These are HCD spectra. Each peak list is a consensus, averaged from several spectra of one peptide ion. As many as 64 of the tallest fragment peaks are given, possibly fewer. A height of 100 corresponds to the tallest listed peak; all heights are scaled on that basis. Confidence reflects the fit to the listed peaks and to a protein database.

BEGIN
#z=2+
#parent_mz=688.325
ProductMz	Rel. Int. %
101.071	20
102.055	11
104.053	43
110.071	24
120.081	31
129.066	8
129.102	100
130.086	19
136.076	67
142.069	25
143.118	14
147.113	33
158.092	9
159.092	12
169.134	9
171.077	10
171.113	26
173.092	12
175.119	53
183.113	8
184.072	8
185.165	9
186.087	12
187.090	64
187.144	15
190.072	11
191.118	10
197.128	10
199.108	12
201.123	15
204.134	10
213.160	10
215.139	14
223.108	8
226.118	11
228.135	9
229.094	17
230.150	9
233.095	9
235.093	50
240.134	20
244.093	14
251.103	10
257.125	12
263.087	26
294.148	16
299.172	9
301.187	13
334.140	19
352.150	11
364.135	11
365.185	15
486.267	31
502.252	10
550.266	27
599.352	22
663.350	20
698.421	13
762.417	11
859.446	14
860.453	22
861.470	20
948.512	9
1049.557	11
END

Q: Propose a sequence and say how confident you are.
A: MMTSYVIGQAM[Oxidation]K
Estimated confidence: 0.99

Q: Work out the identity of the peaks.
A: y_1-H2O at 129.102, imm Y at 136.076, a_2 at 235.093, imm M at 104.053, y_1 at 147.113, y_5-CH4SO at 486.267, y_5 at 550.266, b_2 at 263.087, y_6-CH4SO at 599.352, imm Q at 101.071, y_6 at 663.350, y_8-CH4SO at 861.470, y_1-NH3 at 130.086, internal-TSY-H2O at 334.140, y_2 at 294.148, y_3 at 365.185, y_7-CH4SO at 698.421, y_3-CH4SO at 301.187, internal-GQA at 257.125, y_7 at 762.417, y_10-CH4SO at 1049.557, internal-TSY at 352.150, b_3 at 364.135, y_2-CH4SO at 230.150, internal-IGQ at 299.172, y_9-CH4SO at 948.512